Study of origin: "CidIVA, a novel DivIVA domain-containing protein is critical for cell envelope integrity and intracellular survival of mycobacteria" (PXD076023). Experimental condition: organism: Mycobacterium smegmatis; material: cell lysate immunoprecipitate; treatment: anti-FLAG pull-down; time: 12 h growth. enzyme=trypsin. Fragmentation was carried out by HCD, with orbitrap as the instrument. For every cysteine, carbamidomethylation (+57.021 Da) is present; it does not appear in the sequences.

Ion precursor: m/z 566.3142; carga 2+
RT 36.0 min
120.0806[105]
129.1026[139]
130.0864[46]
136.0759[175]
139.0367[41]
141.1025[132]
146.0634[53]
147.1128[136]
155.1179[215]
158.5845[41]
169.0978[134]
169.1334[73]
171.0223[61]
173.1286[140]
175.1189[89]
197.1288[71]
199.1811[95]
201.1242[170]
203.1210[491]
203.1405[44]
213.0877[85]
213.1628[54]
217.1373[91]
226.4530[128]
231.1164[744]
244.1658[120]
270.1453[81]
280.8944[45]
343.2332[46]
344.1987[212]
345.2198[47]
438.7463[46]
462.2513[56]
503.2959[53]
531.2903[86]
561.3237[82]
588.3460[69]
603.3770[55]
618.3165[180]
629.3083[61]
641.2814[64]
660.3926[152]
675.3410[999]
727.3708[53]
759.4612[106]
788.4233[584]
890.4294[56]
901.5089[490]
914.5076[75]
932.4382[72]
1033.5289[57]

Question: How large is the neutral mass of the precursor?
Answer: Neutral mass: 1130.614 Da; formula: (m/z − 1.00728) × 2.

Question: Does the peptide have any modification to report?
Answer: No modifications to list.

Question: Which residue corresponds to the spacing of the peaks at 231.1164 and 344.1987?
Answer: Gap: 113.0823 | Match: leucine or isoleucine (L/I) | Residue mass: 113.0841

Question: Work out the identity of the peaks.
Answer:
mz,ion
175.1189,y1
345.2198,y3
531.2903,y5
618.3165,y6
675.3410,y7
788.4233,y8
901.5089,y9
231.1164,b2
344.1987,b3
203.1210,a2

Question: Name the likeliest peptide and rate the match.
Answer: VMLLGSGELGR
P(correct): 99%
Lower-ranked matches: none

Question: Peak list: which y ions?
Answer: y1, y3, y5, y6, y7, y8 and y9.

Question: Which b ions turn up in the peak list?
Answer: b2 and b3.

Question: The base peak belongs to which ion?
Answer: At m/z 675.3410: y7, corresponding to the last 7 residues (GSGELGR), charge 1+.